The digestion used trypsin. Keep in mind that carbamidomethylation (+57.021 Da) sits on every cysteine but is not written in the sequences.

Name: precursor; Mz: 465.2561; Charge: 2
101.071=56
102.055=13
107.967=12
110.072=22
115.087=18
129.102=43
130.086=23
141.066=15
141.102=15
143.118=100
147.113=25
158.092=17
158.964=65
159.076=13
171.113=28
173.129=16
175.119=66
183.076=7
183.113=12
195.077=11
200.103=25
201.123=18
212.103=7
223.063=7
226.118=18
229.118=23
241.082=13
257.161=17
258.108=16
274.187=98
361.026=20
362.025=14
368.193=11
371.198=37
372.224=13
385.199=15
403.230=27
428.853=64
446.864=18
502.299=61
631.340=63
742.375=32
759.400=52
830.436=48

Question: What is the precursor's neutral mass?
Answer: 928.498 Da, which is the difference m/z − 1.00728 multiplied by 2.

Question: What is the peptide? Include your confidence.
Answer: VAQEVEVR, firm

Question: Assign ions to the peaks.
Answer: 175.119 y1, 274.187 y2, 403.230 y3, 502.299 y4, 631.340 y5, 759.400 y6, 830.436 y7, 171.113 b2, 158.092 y1-NH3, 257.161 y2-NH3, 742.375 y6-NH3, 371.198 y6-H2O++, 143.118 a2, 200.103 AQ internal, 201.123 EV-CO internal, 229.118 EV internal, 258.108 QE internal, 101.071 imm Q, 102.055 imm E

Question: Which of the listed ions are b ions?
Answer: b2.

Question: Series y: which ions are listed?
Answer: y1, y2, y3, y4, y5, y6 and y7.

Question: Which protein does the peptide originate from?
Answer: Alpha-1-macroglobulin (A1m, Q63041), residues 735 to 742 (shared; other genes: 1).